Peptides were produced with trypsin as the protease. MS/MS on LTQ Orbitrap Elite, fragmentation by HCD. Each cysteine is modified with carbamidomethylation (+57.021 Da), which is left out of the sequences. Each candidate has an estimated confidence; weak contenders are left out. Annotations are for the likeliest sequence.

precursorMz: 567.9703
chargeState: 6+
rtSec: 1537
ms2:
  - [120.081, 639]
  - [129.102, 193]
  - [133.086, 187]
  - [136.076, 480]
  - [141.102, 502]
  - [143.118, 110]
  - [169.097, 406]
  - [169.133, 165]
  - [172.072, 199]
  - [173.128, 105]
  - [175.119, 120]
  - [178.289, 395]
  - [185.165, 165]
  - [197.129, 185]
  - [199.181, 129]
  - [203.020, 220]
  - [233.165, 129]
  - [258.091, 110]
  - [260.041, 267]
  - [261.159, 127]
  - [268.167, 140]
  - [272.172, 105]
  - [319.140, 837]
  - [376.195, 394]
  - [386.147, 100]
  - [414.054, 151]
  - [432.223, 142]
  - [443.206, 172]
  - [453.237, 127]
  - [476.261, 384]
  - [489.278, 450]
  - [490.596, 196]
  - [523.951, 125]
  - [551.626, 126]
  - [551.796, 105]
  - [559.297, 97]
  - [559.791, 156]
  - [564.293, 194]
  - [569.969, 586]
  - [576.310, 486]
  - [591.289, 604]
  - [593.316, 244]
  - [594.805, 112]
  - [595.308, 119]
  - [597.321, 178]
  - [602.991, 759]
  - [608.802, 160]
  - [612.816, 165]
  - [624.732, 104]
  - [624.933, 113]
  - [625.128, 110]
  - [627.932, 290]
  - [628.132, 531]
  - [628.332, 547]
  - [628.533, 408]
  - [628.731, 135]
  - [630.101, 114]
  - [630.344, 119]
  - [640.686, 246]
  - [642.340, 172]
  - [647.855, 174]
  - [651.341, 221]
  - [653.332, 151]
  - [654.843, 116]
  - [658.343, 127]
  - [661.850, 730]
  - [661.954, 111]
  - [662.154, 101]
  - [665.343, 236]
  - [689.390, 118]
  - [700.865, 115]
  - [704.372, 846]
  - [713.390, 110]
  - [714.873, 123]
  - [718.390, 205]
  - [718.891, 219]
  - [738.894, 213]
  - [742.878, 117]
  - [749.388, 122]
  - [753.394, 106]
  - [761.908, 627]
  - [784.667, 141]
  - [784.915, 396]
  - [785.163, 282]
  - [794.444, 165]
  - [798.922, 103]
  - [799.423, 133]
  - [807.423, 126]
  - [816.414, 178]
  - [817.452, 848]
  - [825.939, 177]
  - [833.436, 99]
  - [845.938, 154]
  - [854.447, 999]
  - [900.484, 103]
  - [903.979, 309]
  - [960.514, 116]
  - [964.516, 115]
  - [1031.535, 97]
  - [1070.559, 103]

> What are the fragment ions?
175.119  y1
376.195  y3
489.278  y4
576.310  y5
689.390  y6
900.484  y8
593.316  y10 2+
661.850  y11 2+
718.390  y12 2+
761.908  y13 2+
825.939  y14 2+
854.447  y15 2+
569.969  y15 3+
903.979  y16 2+
602.991  y16 3+
640.686  y17 3+
713.390  y19 3+
197.129  b2
268.167  b3
798.922  b14 2+
653.332  y11-NH3 2+
753.394  y13-NH3 2+
845.938  y15-NH3 2+
169.133  a2
386.147  int. PCQ
120.081  imm F
136.076  imm Y
718.891  y12 2+ M+1
799.423  b14 2+ M+1

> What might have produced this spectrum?
VPAPCQYAHKLAFLVGQSIHREPNLSLSNR, secure

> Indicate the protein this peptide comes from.
Piwi-like protein 1 (Piwil1, Q9JMB7), residues 829 to 858.

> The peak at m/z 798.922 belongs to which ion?
At m/z 798.922: b14 2+, corresponding to the first 14 residues (VPAPCQYAHKLAFL), charge 2+.

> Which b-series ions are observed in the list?
b2, b3 and b14.